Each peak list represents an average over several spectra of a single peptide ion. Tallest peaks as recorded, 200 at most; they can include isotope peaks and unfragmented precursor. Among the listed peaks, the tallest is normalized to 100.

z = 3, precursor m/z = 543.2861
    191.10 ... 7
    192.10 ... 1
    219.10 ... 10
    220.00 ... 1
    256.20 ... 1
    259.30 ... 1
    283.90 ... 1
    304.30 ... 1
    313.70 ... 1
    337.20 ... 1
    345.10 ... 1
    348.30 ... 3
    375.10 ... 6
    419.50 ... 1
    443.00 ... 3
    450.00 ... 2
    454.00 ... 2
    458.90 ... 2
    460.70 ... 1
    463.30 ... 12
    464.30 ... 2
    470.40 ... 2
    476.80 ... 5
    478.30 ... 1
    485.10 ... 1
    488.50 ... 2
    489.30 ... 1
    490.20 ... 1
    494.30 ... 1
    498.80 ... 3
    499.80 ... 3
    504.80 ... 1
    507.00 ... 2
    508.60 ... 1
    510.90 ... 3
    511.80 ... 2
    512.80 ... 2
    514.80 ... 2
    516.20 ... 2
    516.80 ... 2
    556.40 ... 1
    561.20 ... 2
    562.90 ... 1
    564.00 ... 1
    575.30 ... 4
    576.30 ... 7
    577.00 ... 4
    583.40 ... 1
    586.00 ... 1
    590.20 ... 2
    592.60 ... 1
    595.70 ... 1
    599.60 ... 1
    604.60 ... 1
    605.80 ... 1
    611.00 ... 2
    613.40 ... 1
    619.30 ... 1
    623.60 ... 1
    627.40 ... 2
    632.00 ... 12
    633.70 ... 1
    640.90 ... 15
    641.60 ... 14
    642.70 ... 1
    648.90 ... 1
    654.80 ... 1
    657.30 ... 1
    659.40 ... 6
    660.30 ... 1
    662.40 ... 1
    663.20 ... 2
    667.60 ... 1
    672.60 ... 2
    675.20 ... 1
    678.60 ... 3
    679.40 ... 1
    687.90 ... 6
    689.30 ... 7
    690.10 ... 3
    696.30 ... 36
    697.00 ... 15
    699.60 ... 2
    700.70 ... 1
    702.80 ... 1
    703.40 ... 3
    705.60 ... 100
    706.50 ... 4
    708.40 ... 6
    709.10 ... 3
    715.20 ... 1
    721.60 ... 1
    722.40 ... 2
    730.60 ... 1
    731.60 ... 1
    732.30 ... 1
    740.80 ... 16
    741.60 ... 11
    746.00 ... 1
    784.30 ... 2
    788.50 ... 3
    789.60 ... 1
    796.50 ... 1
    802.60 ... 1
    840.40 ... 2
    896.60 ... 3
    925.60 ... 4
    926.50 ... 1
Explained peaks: 705.60 = y12++ | 696.30 = y12-H2O++ | 740.80 = y13++ | 640.90 = y11++ | 463.30 = y8++ | 632.00 = y11-H2O++ | 219.10 = b2 | 191.10 = a2 | 576.30 = y10++ | 689.30 = y6 | 375.10 = y3 | 575.30 = y5 | 925.60 = y8 | 788.50 = y7 | 348.30 = b3 | 703.40 = b6 | 590.20 = b5 | 789.60 = y7 isotope | 926.50 = y8 isotope
Sequence: FAEELLHVNSLAER - 99%
Modifications: none; Calculated monoisotopic mass: 1626.8366 Da; Matched intensity: 57%; Backbone bonds with an ion: 10 of 13; Source protein: Nucleoporin alm1 (alm1, Q9UTK5); Location: 736-749

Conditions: Sample: Schizosaccharomyces pombe. Precursor fragmentation: CID. MS2 resolution: low (0.5 m/z tolerance).